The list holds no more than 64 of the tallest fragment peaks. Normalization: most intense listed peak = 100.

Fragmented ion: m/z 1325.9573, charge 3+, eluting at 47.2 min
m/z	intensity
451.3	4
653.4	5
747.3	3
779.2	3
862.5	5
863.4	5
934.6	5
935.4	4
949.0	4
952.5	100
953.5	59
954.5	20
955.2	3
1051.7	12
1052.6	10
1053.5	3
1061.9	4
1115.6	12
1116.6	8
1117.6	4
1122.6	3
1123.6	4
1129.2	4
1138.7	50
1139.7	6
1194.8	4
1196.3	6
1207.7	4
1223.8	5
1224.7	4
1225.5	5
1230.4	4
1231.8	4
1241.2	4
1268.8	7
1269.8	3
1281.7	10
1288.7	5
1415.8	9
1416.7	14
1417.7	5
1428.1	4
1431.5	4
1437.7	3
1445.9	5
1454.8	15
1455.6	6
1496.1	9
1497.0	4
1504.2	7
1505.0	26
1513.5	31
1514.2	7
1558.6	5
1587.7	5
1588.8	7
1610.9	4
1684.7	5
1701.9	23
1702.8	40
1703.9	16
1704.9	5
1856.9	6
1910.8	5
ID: [TMTpro]-NAEQN[Deamidated]GPVDGQGDNPGPQAAEQGTDTAVPSDSDK[TMTpro] [highly likely]
Matched intensity: 42%
Cleavages seen: 10 of 33
Source protein: Heat shock 70 kDa protein 4 (HSPA4, P34932)
Location: 799-832
Precursor neutral mass: 3974.850 Da
Annotated peaks: 653.4 (y3); 952.5 (y6); 1051.7 (y7); 1122.6 (y8); 1223.8 (y9); 1431.5 (y26^2); 862.5 (b5); 1115.6 (b8); 1415.8 (b11); 1587.7 (b13); 1701.9 (b14); 934.6 (y6-H2O); 1129.2 (y20-H2O^2); 1454.8 (b12-H2O); 1684.7 (b14-NH3); 1231.8 (b22-H2O^2); 953.5 (y6+i); 1116.6 (b8+i); 1224.7 (y9+i)

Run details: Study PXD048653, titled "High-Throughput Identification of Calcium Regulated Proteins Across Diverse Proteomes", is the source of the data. Source species: Homo sapiens. Sample conditions: strain: HEK293T; material: cell lysate, soluble fraction after heating; treatment: thermal gradient 42-62 °C (PISA); fraction: 2. Peptides were generated by digestion with trypsin. Fragment spectra were generated by CID and measured on Orbitrap Eclipse. The fragment scans are low resolution (about ±0.5 m/z).